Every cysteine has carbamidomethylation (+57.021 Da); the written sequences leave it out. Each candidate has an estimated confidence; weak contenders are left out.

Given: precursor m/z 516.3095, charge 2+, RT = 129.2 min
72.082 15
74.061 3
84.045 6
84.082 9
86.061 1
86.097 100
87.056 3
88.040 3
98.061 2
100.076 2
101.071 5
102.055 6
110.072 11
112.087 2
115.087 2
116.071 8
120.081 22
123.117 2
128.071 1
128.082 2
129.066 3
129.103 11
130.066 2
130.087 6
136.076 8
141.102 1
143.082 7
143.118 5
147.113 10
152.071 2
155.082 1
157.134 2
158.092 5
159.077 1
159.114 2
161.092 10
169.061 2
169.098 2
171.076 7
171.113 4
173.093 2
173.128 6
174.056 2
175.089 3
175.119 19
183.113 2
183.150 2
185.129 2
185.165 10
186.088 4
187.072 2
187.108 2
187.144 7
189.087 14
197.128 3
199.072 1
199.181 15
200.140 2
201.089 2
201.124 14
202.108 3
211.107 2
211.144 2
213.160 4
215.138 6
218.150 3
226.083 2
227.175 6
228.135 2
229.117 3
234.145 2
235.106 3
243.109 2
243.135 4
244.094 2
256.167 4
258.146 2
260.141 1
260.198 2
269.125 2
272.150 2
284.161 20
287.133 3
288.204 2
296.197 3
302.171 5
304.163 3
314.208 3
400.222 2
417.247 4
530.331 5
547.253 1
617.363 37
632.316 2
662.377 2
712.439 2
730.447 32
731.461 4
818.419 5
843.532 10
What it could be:
1. STIISLLER, probability 0.99
Modified residues: none; Precursor mass error: +2.1 ppm; Share of listed intensity explained: 59%; Backbone bonds with an ion: 7 of 8; Measured neutral mass: 1030.604 Da
Fragment annotation:
ion	m/z
Imm-T	74.061
Imm-E-H2O	84.045
Imm-L/I	86.097
Imm-E	102.055
Imm-R-NH3	112.087
y1-NH3	158.092
a2	161.092
b2-H2O	171.076
internal-IS-CO	173.128
y1	175.119
internal-IS-H2O	183.113
internal-TI-CO	187.144
b2	189.087
internal-TI-H2O	197.128
internal-II-CO	199.181
internal-IS	201.124
internal-TI	215.138
internal-II	227.175
internal-LE	243.135
b3-H2O	284.161
y2-NH3	287.133
internal-IIS-H2O	296.197
b3	302.171
y2	304.163
internal-IIS	314.208
y3-NH3	400.222
y3	417.247
y4	530.331
y5	617.363
y6-H2O	712.439
y6	730.447
y7	843.532

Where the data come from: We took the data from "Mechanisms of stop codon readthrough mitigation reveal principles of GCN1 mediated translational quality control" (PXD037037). Organisms in this study: Caenorhabditis elegans and Homo sapiens. The enzyme used for digestion was trypsin. Fragmentation by HCD; spectra measured on Q Exactive HF.